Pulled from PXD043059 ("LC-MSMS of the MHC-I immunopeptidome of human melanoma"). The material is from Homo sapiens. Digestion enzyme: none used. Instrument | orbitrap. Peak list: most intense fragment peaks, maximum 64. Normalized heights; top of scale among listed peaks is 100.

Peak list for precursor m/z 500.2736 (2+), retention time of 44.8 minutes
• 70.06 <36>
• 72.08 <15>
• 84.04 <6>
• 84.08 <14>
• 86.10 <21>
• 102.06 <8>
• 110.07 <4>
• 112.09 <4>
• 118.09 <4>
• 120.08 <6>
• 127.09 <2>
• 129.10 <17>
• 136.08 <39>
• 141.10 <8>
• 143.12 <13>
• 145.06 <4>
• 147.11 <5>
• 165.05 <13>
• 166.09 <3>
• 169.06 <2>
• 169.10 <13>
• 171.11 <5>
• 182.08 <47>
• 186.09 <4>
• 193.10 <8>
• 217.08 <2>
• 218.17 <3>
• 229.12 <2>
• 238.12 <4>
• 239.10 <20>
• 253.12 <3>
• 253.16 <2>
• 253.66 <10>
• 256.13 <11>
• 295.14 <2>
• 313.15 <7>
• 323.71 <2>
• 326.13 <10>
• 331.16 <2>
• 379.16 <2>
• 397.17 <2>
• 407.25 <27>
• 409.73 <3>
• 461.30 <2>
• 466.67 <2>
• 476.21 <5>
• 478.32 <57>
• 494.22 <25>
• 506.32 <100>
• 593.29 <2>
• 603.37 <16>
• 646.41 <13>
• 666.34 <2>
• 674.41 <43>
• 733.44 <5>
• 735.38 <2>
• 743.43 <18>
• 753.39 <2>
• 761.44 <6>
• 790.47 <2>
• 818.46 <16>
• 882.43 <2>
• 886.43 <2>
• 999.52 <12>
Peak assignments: b4 (506.32); a4 (478.32); y1 (182.08); b6 (674.41); immonium Y (136.08); immonium P (70.06); b3 (407.25); y5 (494.22); immonium L/I (86.10); y2 (239.10); b7-H2O (743.43); b8 (818.46); b5 (603.37); immonium V (72.08); PA internal (169.10); a6 (646.41); PAS internal (256.13); b4^2+ (253.66); y3 (326.13); PA-CO internal (141.10); PASG internal (313.15); b7 (761.44); a7 (733.44); y5-H2O (476.21); PAS-H2O internal (238.12); immonium H (110.07); immonium R-NH3 (112.09); SG internal (145.06); b8^2+ (409.73); y6 (593.29); a8 (790.47); y4 (397.17); b2-NH3 (253.16); y4-H2O (379.16)
First choice: RIHVPASGY - near certain, 99%
Modified residues: none
Chemical formula: C45H70N14O12
Theoretical neutral mass: 998.5298 Da
Explained intensity: 80%
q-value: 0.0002
From protein: Zinc finger protein 592 (ZNF592, Q92610)
Neutral mass: 998.533 Da
Order taken from the database: R1-H3